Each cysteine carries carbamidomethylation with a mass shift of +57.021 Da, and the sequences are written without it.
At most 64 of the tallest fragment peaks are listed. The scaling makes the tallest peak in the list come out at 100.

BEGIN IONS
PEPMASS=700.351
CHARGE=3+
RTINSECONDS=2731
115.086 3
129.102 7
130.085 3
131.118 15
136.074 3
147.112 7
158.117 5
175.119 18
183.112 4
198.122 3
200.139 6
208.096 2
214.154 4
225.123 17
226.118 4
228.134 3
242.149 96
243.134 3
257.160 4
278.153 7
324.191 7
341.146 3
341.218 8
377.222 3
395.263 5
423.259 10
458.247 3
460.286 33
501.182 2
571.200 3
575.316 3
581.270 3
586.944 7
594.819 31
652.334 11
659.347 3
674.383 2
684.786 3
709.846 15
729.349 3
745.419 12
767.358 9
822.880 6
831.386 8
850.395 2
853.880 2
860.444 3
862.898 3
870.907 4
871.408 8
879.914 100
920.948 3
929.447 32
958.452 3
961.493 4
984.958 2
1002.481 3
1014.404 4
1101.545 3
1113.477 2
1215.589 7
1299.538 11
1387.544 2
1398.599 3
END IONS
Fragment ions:
y1	175.119
y4	460.286
y5	575.316
y6	674.383
y7	745.419
y8	860.444
y9	961.493
y11++	594.819
y12++	652.334
y13++	709.846
y14++	767.358
y15++	831.386
y16++	879.914
y16+++	586.944
y17++	929.447
b2	242.149
b3	341.218
y2-NH3	257.160
y15-NH3++	822.880
y16-H2O++	870.907
y16-NH3++	871.408
y18-NH3++	984.958
b2-NH3	225.123
b3-NH3	324.191
a2	214.154
internal-PQ-CO	198.122
internal-QV-CO	200.139
internal-PQ	226.118
internal-QV	228.134
internal-PQD	341.146
internal-PQDDD	571.200
Best match: IQVPQDDDARTDAVDSVVR (0.99)
Formula: C86H143N27O34; Calculated monoisotopic mass: 2098.0291 Da; Matched intensity: 77%; Species: Homo sapiens; Neutral mass: 2098.031 Da

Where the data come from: Organism of origin: Homo sapiens. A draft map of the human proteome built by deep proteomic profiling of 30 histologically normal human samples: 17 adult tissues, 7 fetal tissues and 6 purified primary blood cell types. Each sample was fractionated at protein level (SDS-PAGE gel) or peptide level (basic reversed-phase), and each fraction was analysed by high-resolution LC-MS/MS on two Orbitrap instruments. Sample details: clinical group: histologically normal; time: adult; material: CD8+ T cells; extract: basic reversed-phase peptide fractionation; method: basic reversed-phase fractionation, LTQ Orbitrap Elite; fraction: 25. Ion dissociation was performed by HCD.